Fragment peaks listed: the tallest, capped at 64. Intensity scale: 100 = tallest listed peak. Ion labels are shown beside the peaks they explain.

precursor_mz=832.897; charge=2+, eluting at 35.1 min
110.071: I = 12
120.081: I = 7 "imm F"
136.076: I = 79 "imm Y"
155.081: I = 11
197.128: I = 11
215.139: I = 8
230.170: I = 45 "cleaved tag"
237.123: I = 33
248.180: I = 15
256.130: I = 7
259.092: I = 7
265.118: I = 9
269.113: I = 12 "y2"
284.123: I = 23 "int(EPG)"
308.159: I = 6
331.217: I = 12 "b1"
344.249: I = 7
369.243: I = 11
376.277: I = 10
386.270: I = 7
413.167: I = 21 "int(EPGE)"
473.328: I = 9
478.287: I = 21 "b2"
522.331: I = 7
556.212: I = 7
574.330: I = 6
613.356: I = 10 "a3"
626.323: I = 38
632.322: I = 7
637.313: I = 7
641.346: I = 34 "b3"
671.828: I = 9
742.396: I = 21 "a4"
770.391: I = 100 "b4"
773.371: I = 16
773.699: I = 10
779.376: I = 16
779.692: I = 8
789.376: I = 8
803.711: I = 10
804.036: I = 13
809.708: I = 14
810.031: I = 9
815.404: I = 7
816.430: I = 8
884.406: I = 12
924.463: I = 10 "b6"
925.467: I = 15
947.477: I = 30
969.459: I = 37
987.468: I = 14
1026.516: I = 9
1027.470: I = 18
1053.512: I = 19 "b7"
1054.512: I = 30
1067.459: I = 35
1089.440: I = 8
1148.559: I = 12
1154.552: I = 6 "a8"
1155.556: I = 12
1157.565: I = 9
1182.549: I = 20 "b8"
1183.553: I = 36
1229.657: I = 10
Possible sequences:
#1 (tmt)-TFYEPGEEITYS: high
Modifications: a TMT 6/10/11-plex tag on the N-terminus; Monoisotopic mass: 1663.7820 Da; Matched intensity: 40%; Cleavage: one end was not made by the enzyme; Order taken from the database: P5-G6, I9-T10, Y11-S12

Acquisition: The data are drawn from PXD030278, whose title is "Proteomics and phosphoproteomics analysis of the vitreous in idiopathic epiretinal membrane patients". Organism: Homo sapiens. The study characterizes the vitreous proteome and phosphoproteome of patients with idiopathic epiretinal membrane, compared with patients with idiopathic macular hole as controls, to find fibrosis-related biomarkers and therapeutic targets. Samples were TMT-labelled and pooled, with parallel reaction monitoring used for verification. Sample conditions: material: vitreous humor. The protease used was trypsin. Fragmentation was carried out by HCD, with Orbitrap Exploris 480 as the instrument.